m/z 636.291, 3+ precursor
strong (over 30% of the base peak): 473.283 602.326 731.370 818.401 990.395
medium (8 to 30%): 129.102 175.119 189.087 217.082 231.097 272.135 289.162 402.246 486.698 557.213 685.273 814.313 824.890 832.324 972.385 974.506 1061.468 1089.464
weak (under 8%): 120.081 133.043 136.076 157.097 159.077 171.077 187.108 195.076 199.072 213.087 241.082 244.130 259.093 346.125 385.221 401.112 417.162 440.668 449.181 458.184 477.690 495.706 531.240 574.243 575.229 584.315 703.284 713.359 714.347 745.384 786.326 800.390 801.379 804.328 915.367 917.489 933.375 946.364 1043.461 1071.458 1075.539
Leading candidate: EEC(+57.02)RQETGVSEEAINR
Confidence in the match: 99%
Close rivals: -
Share of listed intensity explained: 89%; Backbone bonds with an ion: 13 of 15; Order not shown by the fragments: C3-R4
Interpreted peaks: [(129.102, "internal GV-CO"), (133.043, "immonium C(cam)"), (157.097, "internal GV"), (159.077, "internal TG"), (175.119, "y1"), (187.108, "internal VS"), (189.087, "internal SE-CO"), (199.072, "internal SE-H2O"), (217.082, "internal SE"), (231.097, "a2"), (241.082, "b2-H2O"), (244.130, "internal GVS"), (259.093, "b2"), (272.135, "y2-NH3"), (289.162, "y2"), (346.125, "internal SEE"), (385.221, "y3-NH3"), (401.112, "b3-H2O"), (402.246, "y3"), (417.162, "internal SEEA"), (458.184, "b7-H2O++"), (473.283, "y4"), (486.698, "b8-H2O++"), (495.706, "b8++"), (557.213, "b4-H2O"), (574.243, "internal EC(+57.02)RQ"), (575.229, "b4"), (584.315, "y5-H2O"), (602.326, "y5"), (685.273, "b5-H2O"), (703.284, "b5"), (713.359, "y6-H2O"), (714.347, "y6-NH3"), (731.370, "y6"), (800.390, "y7-H2O"), (801.379, "y7-NH3"), (804.328, "a6"), (814.313, "b6-H2O"), (818.401, "y7"), (824.890, "y14++"), (832.324, "b6"), (915.367, "b7-H2O"), (933.375, "b7"), (972.385, "b8-H2O"), (990.395, "b8"), (1061.468, "a9"), (1071.458, "b9-H2O"), (1075.539, "y10"), (1089.464, "b9")]

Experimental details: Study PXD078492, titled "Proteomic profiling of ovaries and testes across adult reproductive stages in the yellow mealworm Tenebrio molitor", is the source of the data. The material is from Tenebrio molitor. Cleaved with trypsin. Fragmentation was carried out by HCD, with Q Exactive HF as the instrument.